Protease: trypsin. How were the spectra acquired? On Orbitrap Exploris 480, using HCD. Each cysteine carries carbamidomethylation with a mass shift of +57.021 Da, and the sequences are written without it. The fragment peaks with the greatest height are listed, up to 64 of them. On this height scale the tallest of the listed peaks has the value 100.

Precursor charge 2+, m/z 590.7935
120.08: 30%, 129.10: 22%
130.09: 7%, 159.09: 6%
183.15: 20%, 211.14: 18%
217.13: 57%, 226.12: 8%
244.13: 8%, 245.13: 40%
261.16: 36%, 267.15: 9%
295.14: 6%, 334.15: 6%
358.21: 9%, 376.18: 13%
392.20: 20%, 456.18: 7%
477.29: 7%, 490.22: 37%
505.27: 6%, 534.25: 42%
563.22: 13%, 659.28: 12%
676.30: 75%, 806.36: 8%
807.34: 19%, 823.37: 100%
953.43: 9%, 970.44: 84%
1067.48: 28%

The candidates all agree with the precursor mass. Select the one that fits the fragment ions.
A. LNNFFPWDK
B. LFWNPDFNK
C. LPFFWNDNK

C fits best.

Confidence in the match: 0.99
Fragment annotation: y2 +NK 261.16 | y3 +D 376.18 | y4 +N 490.22 | y5 +W 676.30 | y6 +F 823.37 | y7 +F 970.44 | y8 +P 1067.48 | y8^2 534.25 | b2 +LP 211.14 | b3 +F 358.21 | y1-H2O 129.10 | y1-NH3 130.09 | y2-NH3 244.13 | y5-NH3 659.28 | y7-NH3 953.43 | a2 183.15 | internal PF-CO 217.13 | internal PF 245.13 | internal FW 334.15 | internal PFF 392.20 | internal FWND 563.22 | internal PFFWND 807.34 | imm. F 120.08 | imm. W 159.09